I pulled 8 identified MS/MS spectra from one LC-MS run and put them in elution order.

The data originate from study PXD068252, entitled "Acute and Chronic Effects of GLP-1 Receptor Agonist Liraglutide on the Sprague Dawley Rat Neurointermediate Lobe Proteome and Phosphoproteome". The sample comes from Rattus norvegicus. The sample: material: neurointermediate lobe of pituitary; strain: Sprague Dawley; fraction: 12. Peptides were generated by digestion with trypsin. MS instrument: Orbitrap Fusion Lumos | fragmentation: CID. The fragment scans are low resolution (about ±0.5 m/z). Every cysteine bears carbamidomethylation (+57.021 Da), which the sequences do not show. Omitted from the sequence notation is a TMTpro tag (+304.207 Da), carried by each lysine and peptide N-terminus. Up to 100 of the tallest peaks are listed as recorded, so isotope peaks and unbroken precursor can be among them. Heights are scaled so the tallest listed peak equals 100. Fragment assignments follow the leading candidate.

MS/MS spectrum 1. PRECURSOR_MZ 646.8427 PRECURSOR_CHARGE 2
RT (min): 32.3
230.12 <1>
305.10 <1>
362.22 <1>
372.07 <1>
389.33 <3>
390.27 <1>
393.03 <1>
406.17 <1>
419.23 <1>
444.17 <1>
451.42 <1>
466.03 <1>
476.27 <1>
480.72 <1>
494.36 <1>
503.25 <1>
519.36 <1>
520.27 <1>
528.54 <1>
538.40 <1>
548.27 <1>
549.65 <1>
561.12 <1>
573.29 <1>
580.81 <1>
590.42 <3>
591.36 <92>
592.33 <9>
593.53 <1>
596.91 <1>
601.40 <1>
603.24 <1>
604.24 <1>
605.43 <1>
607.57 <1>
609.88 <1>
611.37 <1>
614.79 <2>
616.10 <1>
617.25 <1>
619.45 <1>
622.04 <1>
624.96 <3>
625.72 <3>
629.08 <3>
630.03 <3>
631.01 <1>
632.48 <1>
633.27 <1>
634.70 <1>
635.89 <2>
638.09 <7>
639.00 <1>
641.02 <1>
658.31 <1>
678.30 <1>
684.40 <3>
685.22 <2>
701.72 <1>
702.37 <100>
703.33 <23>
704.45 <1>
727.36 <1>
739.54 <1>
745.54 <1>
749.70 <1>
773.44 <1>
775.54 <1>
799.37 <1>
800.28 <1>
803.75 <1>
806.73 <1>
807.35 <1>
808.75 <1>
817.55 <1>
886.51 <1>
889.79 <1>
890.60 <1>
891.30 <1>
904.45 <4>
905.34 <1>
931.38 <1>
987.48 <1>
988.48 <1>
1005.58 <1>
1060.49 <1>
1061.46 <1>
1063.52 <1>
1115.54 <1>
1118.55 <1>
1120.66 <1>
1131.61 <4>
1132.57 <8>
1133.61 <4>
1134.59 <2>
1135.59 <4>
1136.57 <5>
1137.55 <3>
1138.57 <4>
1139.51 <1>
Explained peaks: 389.33 -> y3, 390.27 -> y3 13C, 591.36 -> b4, 592.33 -> b4 13C, 638.09 -> precursor-H2O++, 684.40 -> y6-H2O, 702.37 -> y6, 703.33 -> y6 13C, 904.45 -> b7, 905.34 -> b7 13C
Best match: GGGDPSETLR (90%)
Chemical formula: C47[13C]7H90N14[15N]2O20 | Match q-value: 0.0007 | Neutral mass: 1291.671 Da

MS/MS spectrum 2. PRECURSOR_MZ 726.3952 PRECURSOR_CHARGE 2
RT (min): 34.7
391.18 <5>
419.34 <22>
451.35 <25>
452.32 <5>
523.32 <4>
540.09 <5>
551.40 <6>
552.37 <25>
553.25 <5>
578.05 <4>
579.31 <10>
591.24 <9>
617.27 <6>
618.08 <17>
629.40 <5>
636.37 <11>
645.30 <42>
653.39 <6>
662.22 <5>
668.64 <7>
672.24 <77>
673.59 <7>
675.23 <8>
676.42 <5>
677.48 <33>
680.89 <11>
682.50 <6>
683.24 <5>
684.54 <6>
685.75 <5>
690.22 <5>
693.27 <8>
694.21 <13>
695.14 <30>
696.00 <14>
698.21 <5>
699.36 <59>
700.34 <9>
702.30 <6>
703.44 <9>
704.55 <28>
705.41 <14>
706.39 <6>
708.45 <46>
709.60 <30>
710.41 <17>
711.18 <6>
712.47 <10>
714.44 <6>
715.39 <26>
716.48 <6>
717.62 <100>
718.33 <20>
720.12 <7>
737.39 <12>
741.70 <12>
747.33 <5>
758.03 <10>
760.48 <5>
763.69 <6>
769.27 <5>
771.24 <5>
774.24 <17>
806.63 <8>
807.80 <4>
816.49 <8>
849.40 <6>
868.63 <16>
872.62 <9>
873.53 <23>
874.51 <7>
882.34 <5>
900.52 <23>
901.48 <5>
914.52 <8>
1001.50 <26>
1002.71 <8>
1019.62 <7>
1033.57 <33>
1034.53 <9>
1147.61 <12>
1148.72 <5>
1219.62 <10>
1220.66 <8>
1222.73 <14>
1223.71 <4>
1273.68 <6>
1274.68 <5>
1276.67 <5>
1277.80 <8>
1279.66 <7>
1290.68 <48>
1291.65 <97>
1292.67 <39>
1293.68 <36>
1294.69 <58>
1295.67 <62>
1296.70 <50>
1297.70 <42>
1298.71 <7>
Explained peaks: 419.34 -> b1, 451.35 -> y1, 452.32 -> y1 13C, 551.40 -> a2, 552.37 -> y2, 553.25 -> y2 13C, 579.31 -> b2, 636.37 -> b3, 715.39 -> y3, 716.48 -> y3 13C, 717.62 -> precursor-H2O++, 737.39 -> b4, 816.49 -> y4, 873.53 -> y5, 874.51 -> y5 13C, 882.34 -> b5-H2O, 900.52 -> b5, 901.48 -> b5 13C, 1001.50 -> b6, 1033.57 -> y6, 1034.53 -> y6 13C
Best match: NCGTYTK (98%)
Chemical formula: C50[13C]14H104N12[15N]4O19S | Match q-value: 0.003 | Neutral mass: 1450.776 Da

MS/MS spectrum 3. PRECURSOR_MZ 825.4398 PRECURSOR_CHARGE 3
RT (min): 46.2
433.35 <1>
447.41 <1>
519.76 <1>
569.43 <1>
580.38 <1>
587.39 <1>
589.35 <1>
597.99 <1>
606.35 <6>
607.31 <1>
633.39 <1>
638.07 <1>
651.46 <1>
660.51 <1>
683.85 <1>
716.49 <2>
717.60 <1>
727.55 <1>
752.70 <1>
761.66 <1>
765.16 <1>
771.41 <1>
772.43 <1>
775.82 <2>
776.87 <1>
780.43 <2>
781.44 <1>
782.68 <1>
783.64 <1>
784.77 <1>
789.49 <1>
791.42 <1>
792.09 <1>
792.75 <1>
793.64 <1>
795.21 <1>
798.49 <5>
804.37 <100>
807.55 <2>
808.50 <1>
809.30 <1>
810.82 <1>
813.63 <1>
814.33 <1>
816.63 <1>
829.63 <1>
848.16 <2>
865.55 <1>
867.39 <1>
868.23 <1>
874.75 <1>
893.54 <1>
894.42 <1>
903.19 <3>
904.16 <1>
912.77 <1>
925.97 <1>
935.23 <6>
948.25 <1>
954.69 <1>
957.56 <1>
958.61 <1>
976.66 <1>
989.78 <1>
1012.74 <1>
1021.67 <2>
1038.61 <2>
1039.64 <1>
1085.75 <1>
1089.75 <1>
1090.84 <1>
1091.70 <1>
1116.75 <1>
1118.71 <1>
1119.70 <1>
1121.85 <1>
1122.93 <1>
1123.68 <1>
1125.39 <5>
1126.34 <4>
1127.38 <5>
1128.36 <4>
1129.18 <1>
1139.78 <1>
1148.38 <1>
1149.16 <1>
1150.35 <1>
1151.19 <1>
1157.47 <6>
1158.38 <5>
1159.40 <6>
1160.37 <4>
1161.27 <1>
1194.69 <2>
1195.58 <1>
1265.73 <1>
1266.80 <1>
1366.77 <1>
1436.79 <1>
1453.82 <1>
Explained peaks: 606.35 -> y5, 607.31 -> y5 13C, 780.43 -> b4, 781.44 -> b4 13C, 848.16 -> y13++, 935.23 -> b12++, 1038.61 -> y6, 1039.64 -> y6 13C
Best match: QM[Oxidation]AEIQSTAGVKPSCSR (90%)
Chemical formula: C90[13C]14H178N26[15N]4O34S2 | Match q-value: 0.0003 | Neutral mass: 2473.298 Da

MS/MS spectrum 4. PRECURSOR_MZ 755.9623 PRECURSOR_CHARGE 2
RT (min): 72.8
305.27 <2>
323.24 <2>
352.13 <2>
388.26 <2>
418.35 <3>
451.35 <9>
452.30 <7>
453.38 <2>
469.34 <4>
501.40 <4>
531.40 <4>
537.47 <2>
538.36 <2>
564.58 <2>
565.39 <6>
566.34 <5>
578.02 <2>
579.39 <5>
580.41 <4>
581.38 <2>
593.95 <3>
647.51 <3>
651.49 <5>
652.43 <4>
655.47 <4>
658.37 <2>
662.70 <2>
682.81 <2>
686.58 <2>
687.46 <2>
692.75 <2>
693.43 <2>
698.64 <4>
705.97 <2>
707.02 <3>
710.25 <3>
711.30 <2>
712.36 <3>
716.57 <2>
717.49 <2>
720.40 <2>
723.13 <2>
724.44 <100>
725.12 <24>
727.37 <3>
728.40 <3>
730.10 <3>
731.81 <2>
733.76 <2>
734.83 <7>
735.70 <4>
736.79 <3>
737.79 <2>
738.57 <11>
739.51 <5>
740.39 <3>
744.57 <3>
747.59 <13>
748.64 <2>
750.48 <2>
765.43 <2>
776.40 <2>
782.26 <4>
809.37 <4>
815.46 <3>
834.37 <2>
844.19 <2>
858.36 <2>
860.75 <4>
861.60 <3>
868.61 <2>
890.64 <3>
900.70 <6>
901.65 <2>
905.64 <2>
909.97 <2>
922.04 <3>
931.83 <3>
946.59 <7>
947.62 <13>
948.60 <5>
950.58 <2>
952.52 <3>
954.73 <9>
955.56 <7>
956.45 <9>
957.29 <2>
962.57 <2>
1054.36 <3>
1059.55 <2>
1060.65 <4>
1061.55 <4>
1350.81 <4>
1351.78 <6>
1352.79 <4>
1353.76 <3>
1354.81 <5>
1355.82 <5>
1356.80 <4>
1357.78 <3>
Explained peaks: 451.35 -> y1, 452.30 -> b1, 453.38 -> b1 13C, 565.39 -> b2, 580.41 -> y2, 581.38 -> y2 13C, 651.49 -> y3, 946.59 -> y6, 1060.65 -> b7
Best match: M[Oxidation]IPVVAEK (90%)
Chemical formula: C56[13C]14H121N11[15N]4O18S | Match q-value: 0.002 | From protein: Carboxylesterase 1D (Ces1d, P16303) | Neutral mass: 1509.910 Da

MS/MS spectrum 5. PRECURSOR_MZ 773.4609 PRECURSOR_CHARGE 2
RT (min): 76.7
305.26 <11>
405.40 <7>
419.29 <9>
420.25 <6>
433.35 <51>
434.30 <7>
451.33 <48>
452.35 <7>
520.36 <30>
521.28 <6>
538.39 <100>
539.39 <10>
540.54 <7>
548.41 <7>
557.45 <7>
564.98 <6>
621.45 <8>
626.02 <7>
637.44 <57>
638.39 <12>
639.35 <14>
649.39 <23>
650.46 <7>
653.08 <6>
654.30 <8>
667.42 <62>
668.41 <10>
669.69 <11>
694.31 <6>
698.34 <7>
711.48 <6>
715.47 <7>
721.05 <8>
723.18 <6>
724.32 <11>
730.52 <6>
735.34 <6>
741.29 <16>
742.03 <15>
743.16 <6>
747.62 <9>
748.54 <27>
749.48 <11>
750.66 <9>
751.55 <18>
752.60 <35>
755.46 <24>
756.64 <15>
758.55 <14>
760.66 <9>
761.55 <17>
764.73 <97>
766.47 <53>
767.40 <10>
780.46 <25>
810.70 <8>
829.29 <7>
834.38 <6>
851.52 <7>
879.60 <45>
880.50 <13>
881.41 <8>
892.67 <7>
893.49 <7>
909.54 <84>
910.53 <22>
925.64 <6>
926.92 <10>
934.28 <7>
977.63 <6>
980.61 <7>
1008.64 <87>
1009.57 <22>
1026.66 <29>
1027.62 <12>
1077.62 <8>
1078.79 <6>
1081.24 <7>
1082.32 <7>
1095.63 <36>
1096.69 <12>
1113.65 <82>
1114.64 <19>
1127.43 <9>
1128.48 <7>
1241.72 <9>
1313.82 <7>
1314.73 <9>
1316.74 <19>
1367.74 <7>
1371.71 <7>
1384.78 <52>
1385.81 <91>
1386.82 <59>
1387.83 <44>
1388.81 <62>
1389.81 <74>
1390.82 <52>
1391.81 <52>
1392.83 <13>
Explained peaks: 405.40 -> a1, 433.35 -> b1, 451.33 -> y1, 452.35 -> y1 13C, 520.36 -> b2, 538.39 -> y2, 539.39 -> y2 13C, 557.45 -> y7++, 637.44 -> y3, 638.39 -> y3 13C, 639.35 -> a3, 649.39 -> b3-H2O, 667.42 -> b3, 668.41 -> b3 13C, 764.73 -> precursor-H2O++, 766.47 -> y4, 767.40 -> y4 13C, 780.46 -> b4, 879.60 -> y5, 880.50 -> y5 13C, 909.54 -> b5, 910.53 -> b5 13C, 980.61 -> a6, 1008.64 -> b6, 1009.57 -> b6 13C, 1026.66 -> y6, 1027.62 -> y6 13C, 1077.62 -> b7-H2O, 1078.79 -> b7-H2O 13C, 1095.63 -> b7, 1113.65 -> y7, 1114.64 -> y7 13C
Best match: QSFIEVSK (99%)
Chemical formula: C58[13C]14H118N12[15N]4O20 | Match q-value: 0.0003 | From protein: Ras-related protein R-Ras (Rras, D3Z8L7) | Neutral mass: 1544.907 Da

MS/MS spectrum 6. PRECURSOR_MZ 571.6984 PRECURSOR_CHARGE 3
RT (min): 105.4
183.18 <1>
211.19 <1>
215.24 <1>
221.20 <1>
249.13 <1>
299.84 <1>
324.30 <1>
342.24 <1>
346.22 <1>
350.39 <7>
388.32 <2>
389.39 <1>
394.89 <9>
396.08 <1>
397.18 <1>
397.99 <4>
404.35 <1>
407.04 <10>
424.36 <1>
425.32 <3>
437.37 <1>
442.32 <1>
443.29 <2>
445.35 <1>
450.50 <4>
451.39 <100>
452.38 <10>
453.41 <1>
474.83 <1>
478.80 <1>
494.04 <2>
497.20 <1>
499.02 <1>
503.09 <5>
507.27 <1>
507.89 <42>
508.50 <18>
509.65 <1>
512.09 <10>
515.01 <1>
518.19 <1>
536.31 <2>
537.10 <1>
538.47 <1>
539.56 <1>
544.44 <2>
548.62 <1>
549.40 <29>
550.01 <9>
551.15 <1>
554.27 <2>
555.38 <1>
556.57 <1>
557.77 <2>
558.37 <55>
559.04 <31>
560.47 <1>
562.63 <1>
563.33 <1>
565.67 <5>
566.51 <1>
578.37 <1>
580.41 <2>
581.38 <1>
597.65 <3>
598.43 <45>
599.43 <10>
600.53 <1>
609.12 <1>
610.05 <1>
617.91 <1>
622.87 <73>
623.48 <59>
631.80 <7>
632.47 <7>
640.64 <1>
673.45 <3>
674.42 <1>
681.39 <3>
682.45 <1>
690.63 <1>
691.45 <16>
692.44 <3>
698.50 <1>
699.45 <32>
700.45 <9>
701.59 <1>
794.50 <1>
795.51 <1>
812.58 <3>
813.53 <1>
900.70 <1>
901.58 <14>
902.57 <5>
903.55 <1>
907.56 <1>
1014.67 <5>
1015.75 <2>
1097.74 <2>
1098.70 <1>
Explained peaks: 350.39 -> y3++, 394.89 -> b5++, 407.04 -> y4++, 451.39 -> y1 or b6++, 507.89 -> b7++, 512.09 -> y6++, 549.40 -> b8-H2O++, 558.37 -> b8++, 565.67 -> precursor-H2O+++, 598.43 -> y2, 599.43 -> y2 13C, 622.87 -> b9-H2O++, 673.45 -> b4-H2O, 674.42 -> b4-H2O 13C, 681.39 -> y3-H2O, 682.45 -> y3-H2O 13C, 691.45 -> b4, 692.44 -> b4 13C, 699.45 -> y3, 700.45 -> y3 13C, 812.58 -> y4, 813.53 -> y4 13C, 901.58 -> b6, 902.57 -> b6 13C, 1014.67 -> b7, 1015.75 -> b7 13C
Best match: VSSLPIITFK (99%)
Chemical formula: C69[13C]14H139N13[15N]4O20 | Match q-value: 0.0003 | From protein: Cathepsin D (Ctsd, P24268) | Neutral mass: 1712.073 Da

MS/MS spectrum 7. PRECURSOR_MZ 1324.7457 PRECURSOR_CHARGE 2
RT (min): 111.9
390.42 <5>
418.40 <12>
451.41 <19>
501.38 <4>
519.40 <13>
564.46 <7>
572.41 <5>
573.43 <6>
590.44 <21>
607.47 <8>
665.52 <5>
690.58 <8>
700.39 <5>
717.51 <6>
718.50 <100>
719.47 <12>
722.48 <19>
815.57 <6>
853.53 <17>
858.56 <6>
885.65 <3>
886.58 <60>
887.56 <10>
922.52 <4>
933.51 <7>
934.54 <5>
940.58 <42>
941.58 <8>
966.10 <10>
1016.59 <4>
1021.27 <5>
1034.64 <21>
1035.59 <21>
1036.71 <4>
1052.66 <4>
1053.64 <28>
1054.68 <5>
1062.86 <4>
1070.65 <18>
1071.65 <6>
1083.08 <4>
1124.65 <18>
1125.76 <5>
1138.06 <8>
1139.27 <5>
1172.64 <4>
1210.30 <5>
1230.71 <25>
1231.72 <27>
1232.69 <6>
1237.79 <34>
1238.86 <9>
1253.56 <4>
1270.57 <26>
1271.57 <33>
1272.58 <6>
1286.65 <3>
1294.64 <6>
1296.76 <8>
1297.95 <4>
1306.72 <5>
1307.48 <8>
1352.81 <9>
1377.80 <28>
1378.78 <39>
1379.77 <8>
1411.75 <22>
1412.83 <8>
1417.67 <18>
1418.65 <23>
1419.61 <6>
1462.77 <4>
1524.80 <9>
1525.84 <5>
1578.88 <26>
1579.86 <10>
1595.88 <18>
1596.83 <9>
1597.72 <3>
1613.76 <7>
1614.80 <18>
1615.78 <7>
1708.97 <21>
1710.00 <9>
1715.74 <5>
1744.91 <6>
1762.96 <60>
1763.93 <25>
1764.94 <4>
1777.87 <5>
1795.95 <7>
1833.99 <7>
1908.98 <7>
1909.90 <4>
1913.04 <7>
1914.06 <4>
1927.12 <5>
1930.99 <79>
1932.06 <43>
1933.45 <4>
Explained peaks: 390.42 -> a1, 418.40 -> b1, 451.41 -> y1, 501.38 -> b2-H2O, 519.40 -> b2, 564.46 -> y2, 572.41 -> b3-H2O, 573.43 -> b3-NH3, 590.44 -> b3, 665.52 -> y3, 700.39 -> b4-H2O, 718.50 -> b4, 719.47 -> b4 13C, 722.48 -> y4, 815.57 -> b5, 853.53 -> y5, 858.56 -> a6, 886.58 -> b6, 887.56 -> b6 13C, 922.52 -> y6-H2O, 940.58 -> y6, 941.58 -> y6 13C, 966.10 -> y16++, 1035.59 -> y7-H2O, 1052.66 -> b8-H2O, 1053.64 -> y7 or b8-NH3, 1070.65 -> b8, 1071.65 -> b8 13C, 1124.65 -> y8, 1125.76 -> y8 13C, 1237.79 -> y9, 1238.86 -> y9 13C, 1296.76 -> b10, 1297.95 -> b10 13C, 1352.81 -> y10, 1411.75 -> b11, 1412.83 -> b11 13C, 1524.80 -> b12, 1525.84 -> b12 13C, 1578.88 -> y12, 1579.86 -> y12 13C, 1595.88 -> b13, 1596.83 -> b13 13C, 1708.97 -> b14, 1710.00 -> b14 13C, 1744.91 -> y14-H2O, 1762.96 -> y14, 1763.93 -> y14 13C, 1795.95 -> b15, 1833.99 -> y15, 1908.98 -> b16-H2O, 1909.90 -> b16-H2O 13C, 1913.04 -> y16-H2O, 1927.12 -> b16, 1930.99 -> y16, 1932.06 -> y16 13C
Best match: LTAQPAPSPEDLALSMGTIK (99%)
Chemical formula: C105[13C]14H200N24[15N]4O36S | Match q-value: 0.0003 | Neutral mass: 2647.477 Da

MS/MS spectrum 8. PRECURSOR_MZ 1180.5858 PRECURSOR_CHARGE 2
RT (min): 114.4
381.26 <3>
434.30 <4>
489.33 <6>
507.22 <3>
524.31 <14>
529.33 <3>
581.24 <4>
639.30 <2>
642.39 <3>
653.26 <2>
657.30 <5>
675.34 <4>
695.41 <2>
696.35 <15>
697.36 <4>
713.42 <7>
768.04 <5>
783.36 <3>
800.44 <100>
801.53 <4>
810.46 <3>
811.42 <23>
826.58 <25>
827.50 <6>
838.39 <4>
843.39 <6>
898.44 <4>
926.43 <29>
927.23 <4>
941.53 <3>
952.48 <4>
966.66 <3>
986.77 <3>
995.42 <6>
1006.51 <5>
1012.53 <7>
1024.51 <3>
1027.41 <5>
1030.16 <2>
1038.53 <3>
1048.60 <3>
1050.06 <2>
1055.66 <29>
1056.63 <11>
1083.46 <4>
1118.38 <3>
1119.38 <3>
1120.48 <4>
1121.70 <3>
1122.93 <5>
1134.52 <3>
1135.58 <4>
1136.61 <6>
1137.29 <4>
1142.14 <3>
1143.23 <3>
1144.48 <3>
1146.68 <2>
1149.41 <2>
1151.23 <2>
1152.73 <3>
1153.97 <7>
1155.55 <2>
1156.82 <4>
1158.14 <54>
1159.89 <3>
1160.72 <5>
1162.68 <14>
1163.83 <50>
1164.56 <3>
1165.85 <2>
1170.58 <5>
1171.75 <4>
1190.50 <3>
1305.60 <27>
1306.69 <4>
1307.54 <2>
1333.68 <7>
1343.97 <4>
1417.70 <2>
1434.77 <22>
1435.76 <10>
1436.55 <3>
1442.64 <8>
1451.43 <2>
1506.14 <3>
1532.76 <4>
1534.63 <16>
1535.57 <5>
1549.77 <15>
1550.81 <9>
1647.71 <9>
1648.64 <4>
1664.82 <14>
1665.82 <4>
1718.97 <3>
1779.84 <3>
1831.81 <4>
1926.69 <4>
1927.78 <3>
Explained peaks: 434.30 -> b1, 529.33 -> y4, 581.24 -> b2, 642.39 -> y5, 695.41 -> y6-H2O, 696.35 -> b3, 697.36 -> b3 13C, 713.42 -> y6, 783.36 -> a4, 811.42 -> b4, 826.58 -> y7, 827.50 -> y7 13C, 898.44 -> a5, 926.43 -> b5, 941.53 -> y8, 1027.41 -> b6, 1038.53 -> y9-NH3, 1055.66 -> y9, 1056.63 -> y9 13C, 1152.73 -> y10-H2O, 1162.68 -> a7, 1170.58 -> y10, 1190.50 -> b7, 1305.60 -> b8, 1306.69 -> b8 13C, 1333.68 -> y11, 1417.70 -> y12-NH3, 1434.77 -> y12, 1435.76 -> y12 13C, 1532.76 -> y13-NH3, 1534.63 -> b10, 1535.57 -> b10 13C, 1549.77 -> y13, 1550.81 -> y13 13C, 1647.71 -> b11, 1648.64 -> b11 13C, 1664.82 -> y14, 1665.82 -> y14 13C, 1779.84 -> y15, 1831.81 -> b13
Best match: EFDDDTYDNDIALLQLR (99%)
Chemical formula: C97[13C]7H159N23[15N]2O37 | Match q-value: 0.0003 | From protein: Tissue-type plasminogen activator (Plat, P19637) | Neutral mass: 2359.157 Da